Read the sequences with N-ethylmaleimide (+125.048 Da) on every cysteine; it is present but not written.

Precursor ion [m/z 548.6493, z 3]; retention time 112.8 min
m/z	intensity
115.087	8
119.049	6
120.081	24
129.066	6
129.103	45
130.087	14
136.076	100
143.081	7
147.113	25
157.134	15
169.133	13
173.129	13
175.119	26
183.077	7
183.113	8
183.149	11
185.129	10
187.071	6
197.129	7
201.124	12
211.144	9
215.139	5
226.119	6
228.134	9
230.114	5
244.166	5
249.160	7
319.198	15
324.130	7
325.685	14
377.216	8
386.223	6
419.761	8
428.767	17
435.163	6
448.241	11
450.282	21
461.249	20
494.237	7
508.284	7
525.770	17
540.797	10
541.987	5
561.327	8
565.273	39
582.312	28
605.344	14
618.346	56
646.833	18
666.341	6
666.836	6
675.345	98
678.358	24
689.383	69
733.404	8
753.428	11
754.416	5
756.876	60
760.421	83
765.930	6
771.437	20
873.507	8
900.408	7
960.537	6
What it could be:
1. LNKVTQSLAAGLETAK (confidence 99%)
Molecular formula: C71H126N20O24
Calculated monoisotopic mass: 1642.9254 Da
Precursor mass error: +0.4 ppm
Share of listed intensity explained: 36%
Cleavages seen: 11 of 15
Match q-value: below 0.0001
Protein: Nuclear pore complex protein Nup88 (mbo, Q9GYU8)
Position in protein: 628-643
Peak labels:
m/z 147.113: y1
m/z 319.198: y3
m/z 448.241: y4
m/z 561.327: y5
m/z 618.346: y6
m/z 689.383: y7
m/z 760.421: y8
m/z 873.507: y9
m/z 960.537: y10
m/z 765.930: y15++
m/z 228.134: b2
m/z 771.437: b7
m/z 386.223: b7++
m/z 129.103: y1-H2O
m/z 130.087: y1-NH3
m/z 201.124: y2-NH3
m/z 753.428: b7-H2O
m/z 754.416: b7-NH3
m/z 377.216: b7-H2O++
Likely also present: IQHDAIYGEIEAREDKFR/4 at m/z 548.28, with y1 175.119, y3 450.282, b4 494.237, b5 565.273, b6 678.358

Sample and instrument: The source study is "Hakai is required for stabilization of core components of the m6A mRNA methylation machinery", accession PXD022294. The material is from Drosophila melanogaster. The sample: strain: S2R+; material: cells; genotype: control knockdown (lacZ dsRNA). Enzyme: trypsin. Fragment spectra were generated by HCD and measured on Q Exactive Plus.